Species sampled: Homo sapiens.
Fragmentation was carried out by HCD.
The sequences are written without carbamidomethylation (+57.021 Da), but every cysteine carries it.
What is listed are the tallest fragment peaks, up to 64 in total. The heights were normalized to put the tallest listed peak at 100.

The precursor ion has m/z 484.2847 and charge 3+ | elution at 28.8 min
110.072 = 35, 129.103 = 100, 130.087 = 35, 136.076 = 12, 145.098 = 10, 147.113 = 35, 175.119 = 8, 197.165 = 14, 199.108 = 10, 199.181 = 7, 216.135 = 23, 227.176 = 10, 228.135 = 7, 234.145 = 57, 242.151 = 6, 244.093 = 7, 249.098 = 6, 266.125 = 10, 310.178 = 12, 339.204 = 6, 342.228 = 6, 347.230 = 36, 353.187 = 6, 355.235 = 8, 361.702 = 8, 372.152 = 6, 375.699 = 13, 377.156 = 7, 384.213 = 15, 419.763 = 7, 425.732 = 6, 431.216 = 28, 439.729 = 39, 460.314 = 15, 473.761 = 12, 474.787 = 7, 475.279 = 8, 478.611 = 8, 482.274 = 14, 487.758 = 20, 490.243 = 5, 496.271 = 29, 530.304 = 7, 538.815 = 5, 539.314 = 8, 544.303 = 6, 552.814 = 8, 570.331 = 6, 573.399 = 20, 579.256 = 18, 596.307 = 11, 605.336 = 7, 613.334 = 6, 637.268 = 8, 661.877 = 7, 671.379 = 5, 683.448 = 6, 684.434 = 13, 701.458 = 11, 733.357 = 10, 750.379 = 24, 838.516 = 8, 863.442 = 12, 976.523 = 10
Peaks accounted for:
immonium H	110.07
y1-H2O	129.10
y1-NH3	130.09
y1	147.11
internal LI-CO	199.18
y2-H2O	216.14
internal LI	227.18
internal LN	228.14
y2	234.15
internal QL	242.15
internal NE	244.09
internal QH	266.13
b3-NH3	339.20
y6-H2O^2	342.23
y3	347.23
internal QLI	355.24
internal NEQ	372.15
b6^2	375.70
y7^2	419.76
b7-NH3^2	431.22
b7^2	439.73
y4	460.31
y8-H2O^2	474.79
y8-NH3^2	475.28
p-NH3^3	478.61
b8-NH3^2	487.76
b8^2	496.27
y9-H2O^2	539.31
b9-NH3^2	544.30
b9^2	552.81
y5	573.40
b5-NH3	596.31
y10^2	605.34
b5	613.33
y11^2	661.88
y6-H2O	683.45
y6-NH3	684.43
y6	701.46
y7	838.52
Best hit: KLNEQHQLILSK
Conf.: near certain
Molecular formula: C64H111N19O19; Calculated mass: 1449.8304 Da; Explained intensity: 73%; Bonds covered: 9 of 11; From protein: Stromal membrane-associated protein 1 (SMAP1, Q8IYB5); Species: Homo sapiens; Neutral mass: 1449.832 Da